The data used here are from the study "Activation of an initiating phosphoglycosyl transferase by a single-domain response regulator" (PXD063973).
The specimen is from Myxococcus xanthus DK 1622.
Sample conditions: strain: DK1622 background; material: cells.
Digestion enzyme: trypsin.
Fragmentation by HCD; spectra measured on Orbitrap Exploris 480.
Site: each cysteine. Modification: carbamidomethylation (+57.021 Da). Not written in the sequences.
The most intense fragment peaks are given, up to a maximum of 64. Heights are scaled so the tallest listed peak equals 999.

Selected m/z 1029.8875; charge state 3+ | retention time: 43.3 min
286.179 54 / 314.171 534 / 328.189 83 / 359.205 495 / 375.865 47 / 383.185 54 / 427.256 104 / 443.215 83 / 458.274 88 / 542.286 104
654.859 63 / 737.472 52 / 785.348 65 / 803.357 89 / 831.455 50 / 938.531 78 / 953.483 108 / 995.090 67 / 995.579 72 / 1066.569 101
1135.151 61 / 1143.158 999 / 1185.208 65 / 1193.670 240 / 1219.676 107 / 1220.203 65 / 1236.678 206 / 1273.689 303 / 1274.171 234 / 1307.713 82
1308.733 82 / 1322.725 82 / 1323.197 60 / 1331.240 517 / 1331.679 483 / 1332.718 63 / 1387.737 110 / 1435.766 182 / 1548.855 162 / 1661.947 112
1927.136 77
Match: VDVLDCTPAQLTLLLQAGLLEQTHVPSR - 0.99
Chemical formula: C135H227N37O43S
Calculated mass: 3086.6434 Da
Mass error: -0.9 ppm
Intensity explained: 67%
Bond coverage: 16 of 27
Source protein: Non-ribosomal peptide synthetase/polyketide synthase (MXAN_3779, Q1D5W2)
Protein positions: 10459-10486
Protein's organism: Myxococcus xanthus
Neutral mass: 3086.641 Da
Annotated peaks:
286.18,a(3)+
314.17,b(3)+
328.19,DVL internal
359.21,y(3)+
427.26,b(4)+
443.22,DVLD internal
458.27,y(4)+
542.29,b(5)+
785.35,b(7)-H2O+
803.36,b(7)+
938.53,y(17)++
953.48,y(8)+
995.09,y(18)++
1066.57,y(9)+
1143.16,y(21)++
1193.67,y(22)++
1236.68,y(11)+
1273.69,y(23)++
1307.71,y(12)+
1387.74,y(25)++
1435.77,y(13)+
1548.86,y(14)+
1661.95,y(15)+